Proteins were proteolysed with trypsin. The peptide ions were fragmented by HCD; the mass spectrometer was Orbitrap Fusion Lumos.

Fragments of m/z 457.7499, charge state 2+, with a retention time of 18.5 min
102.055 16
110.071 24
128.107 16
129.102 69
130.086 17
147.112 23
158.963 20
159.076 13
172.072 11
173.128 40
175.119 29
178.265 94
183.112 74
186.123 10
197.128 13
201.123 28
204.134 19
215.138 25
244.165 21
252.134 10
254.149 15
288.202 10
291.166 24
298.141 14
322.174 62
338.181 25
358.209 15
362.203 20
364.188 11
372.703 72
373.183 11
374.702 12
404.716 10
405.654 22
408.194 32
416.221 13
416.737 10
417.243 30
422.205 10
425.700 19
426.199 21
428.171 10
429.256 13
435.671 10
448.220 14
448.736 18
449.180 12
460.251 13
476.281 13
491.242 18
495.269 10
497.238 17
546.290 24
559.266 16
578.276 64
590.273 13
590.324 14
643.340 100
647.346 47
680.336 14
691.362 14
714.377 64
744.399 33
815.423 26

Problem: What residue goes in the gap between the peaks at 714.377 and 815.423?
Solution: The gap comes to 101.046. The residue that fits is threonine (T), residue mass 101.048.

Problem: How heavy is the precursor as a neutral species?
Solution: Take the m/z, subtract 1.00728, multiply what remains by 2, and you get 913.485 Da.

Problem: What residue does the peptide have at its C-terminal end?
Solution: K (lysine).

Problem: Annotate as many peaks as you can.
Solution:
643.34	y6
183.11	b2-H2O
129.10	y1-H2O
714.38	y7
322.17	y6(2+)
173.13	a2
417.24	y4
201.12	b2
815.42	y8
546.29	y5
147.11	y1
244.17	a3
426.20	internal PEAQ
497.24	internal PEAQA
130.09	y1-NH3
102.06	imm. E
254.15	b3-H2O
298.14	internal APE

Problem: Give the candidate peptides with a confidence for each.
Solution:
1) VTAPEAQAK 99%

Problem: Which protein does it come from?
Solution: Sodium/calcium exchanger membrane region domain-containing protein (A0A096P1G4, Papio anubis), residues 302 to 310.

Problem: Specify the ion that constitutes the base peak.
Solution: m/z 643.340 represents y6, namely the last 6 residues (PEAQAK), charge 1+.

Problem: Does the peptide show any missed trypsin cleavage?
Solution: Zero missed sites.

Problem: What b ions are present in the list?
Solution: b2.